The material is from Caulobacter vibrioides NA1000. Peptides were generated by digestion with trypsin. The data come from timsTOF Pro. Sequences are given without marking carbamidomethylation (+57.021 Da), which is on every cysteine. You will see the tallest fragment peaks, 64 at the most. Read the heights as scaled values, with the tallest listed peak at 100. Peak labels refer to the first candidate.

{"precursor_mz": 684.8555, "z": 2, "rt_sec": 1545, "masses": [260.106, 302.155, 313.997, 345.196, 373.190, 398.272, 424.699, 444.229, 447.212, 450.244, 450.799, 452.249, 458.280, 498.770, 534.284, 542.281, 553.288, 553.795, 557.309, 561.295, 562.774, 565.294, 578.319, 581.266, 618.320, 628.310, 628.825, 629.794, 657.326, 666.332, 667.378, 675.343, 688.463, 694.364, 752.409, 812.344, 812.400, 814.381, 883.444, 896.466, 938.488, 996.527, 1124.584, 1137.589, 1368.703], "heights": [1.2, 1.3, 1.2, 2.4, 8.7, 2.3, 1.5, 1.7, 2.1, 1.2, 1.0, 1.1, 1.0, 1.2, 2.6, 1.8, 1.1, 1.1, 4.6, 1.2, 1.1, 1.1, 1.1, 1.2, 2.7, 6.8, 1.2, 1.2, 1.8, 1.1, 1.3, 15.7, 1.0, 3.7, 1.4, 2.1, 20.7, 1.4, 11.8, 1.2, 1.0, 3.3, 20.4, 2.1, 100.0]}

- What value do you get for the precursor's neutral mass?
  A neutral mass of 1367.696 Da follows from (m/z − 1.00728) × 2.

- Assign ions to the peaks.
  561.295 (y5), 618.320 (y6 +G), 675.343 (y7 +G), 812.400 (y8 +H), 883.444 (y9 +A), 996.527 (y10 +L), 498.770 (y10^2+), 534.284 (y11^2+ +A), 1124.584 (y12 +G), 628.310 (y13^2+ +M), 302.155 (b3 +LMG), 373.190 (b4 +A), 557.309 (b6 +LA), 694.364 (b7 +H), 1137.589 (b12), 657.326 (y7-H2O), 553.795 (y12-H2O^2+), 345.196 (a4), 1368.703 (prec), 260.106 (int. MGA)

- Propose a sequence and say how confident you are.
  LMGALAHGGTLDGR (confident, 99%)

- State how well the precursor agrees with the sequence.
  m/z (calc) = 684.8563; error = -1.1 ppm.

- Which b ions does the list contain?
  b3, b4, b6, b7 and b12.

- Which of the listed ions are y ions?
  y5, y6, y7, y8, y9, y10, y11, y12 and y13.

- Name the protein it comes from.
  Beta-lactamase class C family protein (CCNA_00255, A0A0H3C4U3), residues 264 to 277.